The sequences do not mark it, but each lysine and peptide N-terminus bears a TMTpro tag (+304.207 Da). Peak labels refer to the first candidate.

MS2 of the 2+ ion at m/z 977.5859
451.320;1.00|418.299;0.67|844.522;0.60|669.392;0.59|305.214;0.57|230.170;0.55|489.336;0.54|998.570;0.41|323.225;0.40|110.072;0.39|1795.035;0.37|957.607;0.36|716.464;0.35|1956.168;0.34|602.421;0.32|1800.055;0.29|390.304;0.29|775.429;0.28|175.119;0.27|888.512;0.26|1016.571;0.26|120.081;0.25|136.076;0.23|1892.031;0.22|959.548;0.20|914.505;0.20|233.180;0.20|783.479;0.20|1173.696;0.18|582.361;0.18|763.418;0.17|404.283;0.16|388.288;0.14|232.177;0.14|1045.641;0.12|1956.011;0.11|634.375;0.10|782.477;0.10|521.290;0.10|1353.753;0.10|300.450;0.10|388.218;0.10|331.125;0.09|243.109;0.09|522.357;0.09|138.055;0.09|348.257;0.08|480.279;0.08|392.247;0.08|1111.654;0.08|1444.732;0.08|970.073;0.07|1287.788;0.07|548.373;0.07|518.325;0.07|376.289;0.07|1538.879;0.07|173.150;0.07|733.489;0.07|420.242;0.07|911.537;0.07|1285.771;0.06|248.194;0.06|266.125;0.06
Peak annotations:
451.320: y1
418.299: b1
844.522: b5
669.392: y3
305.214: tag ion
489.336: b2
957.607: b6
716.464: b4
602.421: b3
390.304: a1
582.361: y2
782.477: y4
1285.771: b9
Ranked matches:
1. LALNQISQISMK - very strong
Modified residues: only the fixed ones
Monoisotopic mass: 1953.1578 Da
Precursor mass error: -0.3 ppm
Matched intensity: 40%
Bond coverage: 10 of 11
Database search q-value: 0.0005
Residues whose order the peaks leave open: S7-Q8

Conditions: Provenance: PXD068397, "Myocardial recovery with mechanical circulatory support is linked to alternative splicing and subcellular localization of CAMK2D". The material is from Homo sapiens. The study seeks molecular signatures of myocardial recovery (reverse remodeling) after left ventricular assist device support in heart failure. Paired pre- and post-LVAD myocardial samples from responders and non-responders, plus non-failing control hearts, were profiled by RNA-seq and TMT proteomics and phosphoproteomics, with follow-up in rodent cardiomyocytes and engineered heart tissues. The protease used was trypsin. Recorded on Q Exactive HF-X. Where isotope peaks gave a fragment's charge, it was converted to its singly charged m/z.